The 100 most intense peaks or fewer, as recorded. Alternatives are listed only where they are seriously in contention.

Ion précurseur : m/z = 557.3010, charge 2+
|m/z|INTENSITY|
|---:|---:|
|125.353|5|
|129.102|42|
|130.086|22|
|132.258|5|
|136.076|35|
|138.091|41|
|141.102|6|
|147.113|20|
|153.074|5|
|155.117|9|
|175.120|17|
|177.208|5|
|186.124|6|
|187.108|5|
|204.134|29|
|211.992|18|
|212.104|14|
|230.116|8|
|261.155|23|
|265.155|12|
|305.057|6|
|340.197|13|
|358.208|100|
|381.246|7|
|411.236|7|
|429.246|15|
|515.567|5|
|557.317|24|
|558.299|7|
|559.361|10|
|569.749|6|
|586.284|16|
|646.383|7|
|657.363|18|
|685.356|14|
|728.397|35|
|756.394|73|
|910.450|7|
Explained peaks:
* 147.113 = y1
* 204.134 = y2
* 261.155 = y3
* 358.208 = y4
* 429.246 = y5
* 586.284 = b4
* 685.356 = b5
* 756.394 = b6
* 129.102 = y1-H2O
* 130.086 = y1-NH3
* 186.124 = y2-H2O
* 187.108 = y2-NH3
* 340.197 = y4-H2O
* 657.363 = a5
* 728.397 = a6
* 212.104 = int. PGG
Candidate peptides: {"RGWWVAPGGK": 0.99}
Modified residues: none
Calculated monoisotopic mass: 1112.5879 Da
Error: -0.4 ppm
Matched intensity: 64%
Backbone bonds with an ion: 6 of 9
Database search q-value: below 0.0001
Taxon: Bacillus subtilis
Order not fixed by the main ion series: R1-W4

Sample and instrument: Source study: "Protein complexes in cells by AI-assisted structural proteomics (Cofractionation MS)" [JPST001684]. The sample comes from Bacillus subtilis subsp. subtilis str. 168. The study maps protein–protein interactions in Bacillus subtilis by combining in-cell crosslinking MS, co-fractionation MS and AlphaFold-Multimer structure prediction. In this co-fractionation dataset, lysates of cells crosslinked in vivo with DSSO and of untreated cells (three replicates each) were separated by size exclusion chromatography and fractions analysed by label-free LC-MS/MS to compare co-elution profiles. Conditions of this sample: strain: 168. Protein cleavage by trypsin. For these measurements the instrument was Q Exactive.